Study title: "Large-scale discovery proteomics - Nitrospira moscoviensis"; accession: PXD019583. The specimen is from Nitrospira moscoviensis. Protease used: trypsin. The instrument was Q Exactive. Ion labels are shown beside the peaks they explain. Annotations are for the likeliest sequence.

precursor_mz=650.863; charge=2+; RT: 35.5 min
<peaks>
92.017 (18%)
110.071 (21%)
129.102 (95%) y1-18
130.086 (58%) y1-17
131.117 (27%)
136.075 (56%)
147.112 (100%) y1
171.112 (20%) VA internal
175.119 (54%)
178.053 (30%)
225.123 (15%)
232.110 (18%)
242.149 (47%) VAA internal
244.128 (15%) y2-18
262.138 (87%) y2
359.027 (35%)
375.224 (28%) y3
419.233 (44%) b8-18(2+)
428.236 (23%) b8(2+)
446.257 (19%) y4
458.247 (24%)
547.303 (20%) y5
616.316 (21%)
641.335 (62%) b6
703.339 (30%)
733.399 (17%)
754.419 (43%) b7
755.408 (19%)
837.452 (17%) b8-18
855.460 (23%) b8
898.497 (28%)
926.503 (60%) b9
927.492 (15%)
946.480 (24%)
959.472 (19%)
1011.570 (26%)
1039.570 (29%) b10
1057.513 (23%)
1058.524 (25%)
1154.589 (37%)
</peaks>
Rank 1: NREVAAITALDK
P(correct): 0.99
Modifications: none | Chemical formula: C55H97N17O19 | Monoisotopic mass: 1299.7147 Da | Matched intensity: 58% | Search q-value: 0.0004 | Protein's organism: Nitrospira moscoviensis | Neutral mass: 1299.711 Da